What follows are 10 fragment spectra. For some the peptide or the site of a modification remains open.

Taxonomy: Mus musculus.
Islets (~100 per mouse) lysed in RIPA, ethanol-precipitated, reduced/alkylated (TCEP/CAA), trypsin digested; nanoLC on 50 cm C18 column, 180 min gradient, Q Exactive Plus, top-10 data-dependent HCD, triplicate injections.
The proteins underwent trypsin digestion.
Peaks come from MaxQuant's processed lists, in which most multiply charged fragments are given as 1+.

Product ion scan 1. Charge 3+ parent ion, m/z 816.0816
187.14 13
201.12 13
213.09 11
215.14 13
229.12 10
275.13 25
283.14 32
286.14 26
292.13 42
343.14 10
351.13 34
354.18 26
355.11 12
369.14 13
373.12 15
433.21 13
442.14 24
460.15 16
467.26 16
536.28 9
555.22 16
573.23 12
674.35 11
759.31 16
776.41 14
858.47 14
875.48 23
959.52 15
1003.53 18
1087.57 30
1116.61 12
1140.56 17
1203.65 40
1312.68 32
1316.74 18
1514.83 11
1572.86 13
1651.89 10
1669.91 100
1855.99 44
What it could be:
#1 ETC[Carbamidomethyl]SLWPGQALSLQVEQLLHH (strong, 90%)
From protein: Spermidine synthase (Srm, Q64674)
Residues: 23-43
Cleavage: one end was not made by the enzyme
Fragment ions: y6 (776.41); y7 (875.48); y8 (1003.53); y9 (1116.61); y10 (1203.65); y11 (1316.74); y14 (1572.86); y15 (1669.91); y16 (1855.99); y2-H2O (275.13); y15-H2O (1651.89); b2-H2O (213.09); b3-H2O (373.12); b4-H2O (460.15); b5-H2O (573.23); b6-H2O (759.31); int SL (201.12); int VE (229.12); int PGQ (283.14); int PGQA (354.18); int PGQAL (467.26)

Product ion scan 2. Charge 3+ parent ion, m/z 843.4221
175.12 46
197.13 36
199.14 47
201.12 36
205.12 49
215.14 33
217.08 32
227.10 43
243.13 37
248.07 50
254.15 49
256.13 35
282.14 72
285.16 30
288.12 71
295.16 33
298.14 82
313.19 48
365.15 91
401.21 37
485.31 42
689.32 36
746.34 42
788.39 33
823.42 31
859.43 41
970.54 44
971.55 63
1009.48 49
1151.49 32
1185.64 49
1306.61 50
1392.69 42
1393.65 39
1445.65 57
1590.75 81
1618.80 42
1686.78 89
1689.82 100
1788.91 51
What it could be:
#1 VVNAPIFHVNADDPEAVIYVC[Carbamidomethyl]SV (strong, 90%)
From protein: 2-oxoglutarate dehydrogenase-like, mitochondrial (Ogdhl, E9Q7L0)
Residues: 473-495
Cleavage: one end was not made by the enzyme
Fragment ions: y2 (205.12); y3 (365.15); b2 (199.14); b3 (313.19); b13 (1392.69); b15 (1618.80); b16 (1689.82); b17 (1788.91); int VNA (285.16); int PEA (298.14)

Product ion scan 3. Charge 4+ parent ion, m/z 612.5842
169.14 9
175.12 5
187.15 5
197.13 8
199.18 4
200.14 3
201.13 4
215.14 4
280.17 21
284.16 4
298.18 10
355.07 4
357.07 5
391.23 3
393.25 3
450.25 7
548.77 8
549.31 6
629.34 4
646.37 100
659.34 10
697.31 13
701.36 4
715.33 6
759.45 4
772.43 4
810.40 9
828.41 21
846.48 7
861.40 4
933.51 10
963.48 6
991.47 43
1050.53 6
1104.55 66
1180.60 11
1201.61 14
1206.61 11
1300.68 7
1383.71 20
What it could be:
#1 [Carbamidomethyl]-HHGPQTLYLPVTLSSIPVFQR (weak, 60%)
#2 HH[Carbamidomethyl]GPQTLYLPVTLSSIPVFQR (very weak, 5%)
#3 H[Carbamidomethyl]HGPQTLYLPVTLSSIPVFQR (very weak, 5%)
Fragment ions for the leading candidate: y3 (450.25); y4 (549.31); y5 (646.37); y6 (759.45); y7 (846.48); y8 (933.51); b6 (715.33); b7 (828.41); b8 (991.47); b9 (1104.55); b10 (1201.61); b11 (1300.68); b12^2 (701.36); y5-NH3 (629.34); b6-H2O (697.31); b7-H2O (810.40); b12-H2O (1383.71); a8 (963.48); int PVT-H2O (280.17); int PVT (298.18)

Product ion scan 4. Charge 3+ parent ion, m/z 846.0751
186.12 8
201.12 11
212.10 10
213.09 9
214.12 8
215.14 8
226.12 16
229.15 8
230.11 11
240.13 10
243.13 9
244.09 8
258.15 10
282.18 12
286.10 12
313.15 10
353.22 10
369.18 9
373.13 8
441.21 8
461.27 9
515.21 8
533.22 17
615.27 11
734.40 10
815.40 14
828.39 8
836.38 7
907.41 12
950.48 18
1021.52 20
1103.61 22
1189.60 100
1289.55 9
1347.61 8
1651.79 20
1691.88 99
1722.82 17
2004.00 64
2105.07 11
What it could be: none found

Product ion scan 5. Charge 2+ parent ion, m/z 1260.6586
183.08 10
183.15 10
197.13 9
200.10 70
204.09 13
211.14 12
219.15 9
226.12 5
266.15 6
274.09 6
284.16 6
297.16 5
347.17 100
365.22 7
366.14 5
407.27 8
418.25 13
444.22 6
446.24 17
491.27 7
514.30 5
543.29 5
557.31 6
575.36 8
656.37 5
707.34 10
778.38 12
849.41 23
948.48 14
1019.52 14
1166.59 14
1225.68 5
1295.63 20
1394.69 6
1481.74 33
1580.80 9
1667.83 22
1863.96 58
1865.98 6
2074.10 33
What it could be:
#1 AQFVPLPVSVSVEFAVAATDC[Carbamidomethyl]IAK with an M+1 precursor (strong, 90%)
From protein: Alpha-2-HS-glycoprotein (AHSG, P12763)
Residues: 188-211
Fragment ions: y4 (491.27); y6 (707.34); y7 (778.38); y8 (849.41); y9 (948.48); y10 (1019.52); y11 (1166.59); y12 (1295.63); y13 (1394.69); y14 (1481.74); y15 (1580.80); y16 (1667.83); y18 (1863.96); y20 (2074.10); b2 (200.10); b3 (347.17); b4 (446.24); b5 (543.29); b6 (656.37); b2-NH3 (183.08); a4 (418.25); int PL-CO (183.15); int VP (197.13); int PL (211.14); int PVS-H2O (266.15); int PVS (284.16); int VPLP (407.27)

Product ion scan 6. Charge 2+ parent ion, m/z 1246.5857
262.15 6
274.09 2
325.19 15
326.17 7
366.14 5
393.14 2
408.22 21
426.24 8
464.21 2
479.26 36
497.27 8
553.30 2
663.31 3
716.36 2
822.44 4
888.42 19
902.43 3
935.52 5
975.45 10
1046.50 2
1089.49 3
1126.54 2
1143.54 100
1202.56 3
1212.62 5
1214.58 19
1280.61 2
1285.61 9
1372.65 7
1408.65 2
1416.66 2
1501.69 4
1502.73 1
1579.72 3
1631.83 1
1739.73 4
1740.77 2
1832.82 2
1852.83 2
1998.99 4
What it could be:
#1 LSNPLDIC[Carbamidomethyl]YDVLC[Carbamidomethyl]ENTYFQK (strong, 85%)
From protein: WD repeat-containing protein 11 (Wdr11, Q8K1X1)
Residues: 958-977
Fragment ions: y8 (1089.49); y9 (1202.56); y11 (1416.66); y12 (1579.72); y13 (1739.73); y14 (1852.83); y15-H2O^2 (975.45)

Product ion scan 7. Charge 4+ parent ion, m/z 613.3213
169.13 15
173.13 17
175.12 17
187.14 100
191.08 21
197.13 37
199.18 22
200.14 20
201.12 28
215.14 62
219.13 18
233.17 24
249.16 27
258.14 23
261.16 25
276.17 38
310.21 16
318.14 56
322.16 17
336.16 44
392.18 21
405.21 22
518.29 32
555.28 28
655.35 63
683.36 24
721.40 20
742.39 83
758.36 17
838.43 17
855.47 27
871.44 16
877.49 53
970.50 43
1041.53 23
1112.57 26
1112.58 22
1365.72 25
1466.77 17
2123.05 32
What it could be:
#1 LTLYDIAH[Carbamidomethyl]TPGVAADLSHIETR (weak, 55%)
#2 LTLYD[Carbamidomethyl]IAHTPGVAADLSHIETR (very weak, 15%)
Fragment ions for the leading candidate: y1 (175.12); y2 (276.17); y3 (405.21); y4 (518.29); y5 (655.35); y6 (742.39); y7 (855.47); y8 (970.50); y9 (1041.53); y10 (1112.57); y13 (1365.72); y13^2 (683.36); y14 (1466.77); y19 (2123.05); b2 (215.14); b2-H2O (197.13); b3-H2O (310.21); a2 (187.14); int LS-CO (173.13); int LS (201.12); int LYD (392.18)

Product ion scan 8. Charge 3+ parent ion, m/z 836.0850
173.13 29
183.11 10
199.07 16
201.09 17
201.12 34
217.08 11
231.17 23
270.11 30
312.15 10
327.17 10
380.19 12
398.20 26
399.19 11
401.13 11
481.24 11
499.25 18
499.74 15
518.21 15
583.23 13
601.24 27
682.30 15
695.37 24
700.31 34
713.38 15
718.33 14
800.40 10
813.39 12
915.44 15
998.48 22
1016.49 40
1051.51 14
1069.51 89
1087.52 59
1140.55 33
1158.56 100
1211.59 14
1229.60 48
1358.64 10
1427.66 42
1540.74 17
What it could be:
#1 TGPAATTLSDTAAAESLVDSSEVTVI (strong, 90%)
From protein: Protein disulfide-isomerase (P4hb, P09103)
Residues: 135-160
Cleavage: one end was not made by the enzyme
Fragment ions: y2 (231.17); b4 (327.17); b5 (398.20); b6 (499.25); b8 (713.38); b10 (915.44); b11 (1016.49); b12 (1087.52); b13 (1158.56); b14 (1229.60); b15 (1358.64); b5-H2O (380.19); b6-H2O (481.24); b8-H2O (695.37); b11-H2O (998.48); b12-H2O (1069.51); b13-H2O (1140.55); b14-H2O (1211.59); b16-H2O (1427.66); b17-H2O (1540.74); int LS-CO (173.13); int LS-H2O (183.11); int DT-H2O (199.07); int AE (201.09); int LS (201.12); int DT (217.08)

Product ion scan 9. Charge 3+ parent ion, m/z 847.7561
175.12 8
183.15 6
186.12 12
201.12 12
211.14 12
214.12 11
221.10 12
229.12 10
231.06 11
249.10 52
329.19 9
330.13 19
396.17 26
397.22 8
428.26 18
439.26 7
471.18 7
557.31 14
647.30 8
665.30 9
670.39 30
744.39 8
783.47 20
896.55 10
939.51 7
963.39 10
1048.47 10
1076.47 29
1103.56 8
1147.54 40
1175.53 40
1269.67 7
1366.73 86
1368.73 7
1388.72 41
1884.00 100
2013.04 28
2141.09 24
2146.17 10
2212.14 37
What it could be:
#1 DDVAQEPWLVPGSNDLLLEVGPR with a sodium ion in place of a proton (+21.982 Da) (unlocalised) (strong, 90%)
From protein: Phosphoribosylformylglycinamidine synthase (Pfas, Q5SUR0)
Residues: 71-93
Fragment ions: y1 (175.12); y3 (329.19); y4 (428.26); y5 (557.31); y6 (670.39); y7 (783.47); y8 (896.55); y12 (1269.67); y13 (1366.73); y18 (2013.04); y19 (2141.09); y20 (2212.14); b2 (231.06); b3 (330.13); b8 (963.39); b9 (1076.47); b10 (1175.53); a9 (1048.47); a10 (1147.54); int DL-CO (201.12); int DL (229.12); int PWL (397.22); int PGSND (471.18)

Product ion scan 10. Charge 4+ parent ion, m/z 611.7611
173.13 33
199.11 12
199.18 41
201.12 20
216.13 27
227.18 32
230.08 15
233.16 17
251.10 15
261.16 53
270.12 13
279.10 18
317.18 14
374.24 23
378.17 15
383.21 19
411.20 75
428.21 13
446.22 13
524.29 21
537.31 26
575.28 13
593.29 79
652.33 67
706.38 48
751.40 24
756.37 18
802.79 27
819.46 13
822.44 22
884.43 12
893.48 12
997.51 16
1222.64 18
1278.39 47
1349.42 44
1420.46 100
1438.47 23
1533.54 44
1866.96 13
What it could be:
#1 EPAC[Carbamidomethyl]DDPDTEQAALAAVDYINK and a calcium ion in place of two protons (+37.947 Da), position not fixed by the fragments (weak, 40%)
Fragment ions: y2 (261.16); y3 (374.24); y4 (537.31); y5 (652.33); y6 (751.40); y7 (822.44); y8 (893.48); b13 (1438.47); b11-H2O (1278.39); b12-H2O (1349.42); b13-H2O (1420.46); b14-H2O (1533.54); a2 (199.11); int DY-CO (251.10); int DY (279.10); int VDY (378.17)